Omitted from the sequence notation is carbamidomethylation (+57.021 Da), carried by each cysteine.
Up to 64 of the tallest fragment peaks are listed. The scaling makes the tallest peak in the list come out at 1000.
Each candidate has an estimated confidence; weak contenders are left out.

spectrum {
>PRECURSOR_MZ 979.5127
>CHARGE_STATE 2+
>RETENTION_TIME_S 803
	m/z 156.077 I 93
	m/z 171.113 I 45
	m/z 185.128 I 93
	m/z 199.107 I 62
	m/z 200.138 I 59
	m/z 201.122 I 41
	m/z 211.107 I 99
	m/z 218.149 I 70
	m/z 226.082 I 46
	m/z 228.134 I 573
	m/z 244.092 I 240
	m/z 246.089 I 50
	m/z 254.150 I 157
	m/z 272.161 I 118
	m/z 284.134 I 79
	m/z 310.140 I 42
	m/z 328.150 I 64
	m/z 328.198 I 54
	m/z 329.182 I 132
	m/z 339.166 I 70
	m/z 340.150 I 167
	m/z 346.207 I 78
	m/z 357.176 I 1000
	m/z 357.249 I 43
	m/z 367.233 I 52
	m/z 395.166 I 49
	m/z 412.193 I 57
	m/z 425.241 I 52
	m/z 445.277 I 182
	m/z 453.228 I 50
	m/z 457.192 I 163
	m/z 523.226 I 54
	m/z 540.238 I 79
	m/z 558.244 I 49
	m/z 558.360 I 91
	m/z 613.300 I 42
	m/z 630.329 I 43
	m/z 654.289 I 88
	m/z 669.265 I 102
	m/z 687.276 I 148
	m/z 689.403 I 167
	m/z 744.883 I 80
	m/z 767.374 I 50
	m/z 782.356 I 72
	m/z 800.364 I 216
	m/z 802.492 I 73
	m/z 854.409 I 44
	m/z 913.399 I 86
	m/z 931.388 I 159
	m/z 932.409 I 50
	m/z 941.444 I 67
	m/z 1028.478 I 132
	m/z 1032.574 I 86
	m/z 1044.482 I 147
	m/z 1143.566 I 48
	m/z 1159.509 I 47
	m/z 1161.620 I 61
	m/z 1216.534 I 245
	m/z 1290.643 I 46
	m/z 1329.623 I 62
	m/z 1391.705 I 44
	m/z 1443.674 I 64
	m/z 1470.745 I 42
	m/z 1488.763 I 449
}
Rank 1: INELPTEETEIMIVQAK - firm, 99%
Modified residues: none
Chemical formula: C85H144N20O30S
Precursor error: +1.6 ppm
Share of listed intensity explained: 60%
Cleavages seen: 13 of 16
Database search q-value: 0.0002
Measured neutral mass: 1957.011 Da
Residues the ladder does not order: I1-N2, T9-E10, A16-K17
Fragment matches: 218.15 [y2+]; 346.21 [y3+]; 445.28 [y4+]; 558.36 [y5+]; 689.40 [y6+]; 802.49 [y7+]; 1032.57 [y9+]; 1161.62 [y10+]; 1290.64 [y11+]; 1391.71 [y12+]; 1488.76 [y13+]; 744.88 [y13++]; 228.13 [b2+]; 357.18 [b3+]; 201.12 [y2-NH3+]; 328.20 [y3-H2O+]; 1470.75 [y13-H2O+]; 211.11 [b2-NH3+]; 339.17 [b3-H2O+]; 340.15 [b3-NH3+]; 453.23 [b4-NH3+]; 200.14 [a2+]; 329.18 [a3+]; 171.11 [internal PT-CO]; 199.11 [internal PT]; 226.08 [internal NE-H2O]; 244.09 [internal NE]; 310.14 [internal PTE-H2O]; 328.15 [internal PTE]; 457.19 [internal PTEE]

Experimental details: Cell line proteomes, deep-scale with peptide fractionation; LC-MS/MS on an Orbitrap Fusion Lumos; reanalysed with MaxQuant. For digestion, trypsin was used. Spectra were acquired on Orbitrap Fusion Lumos.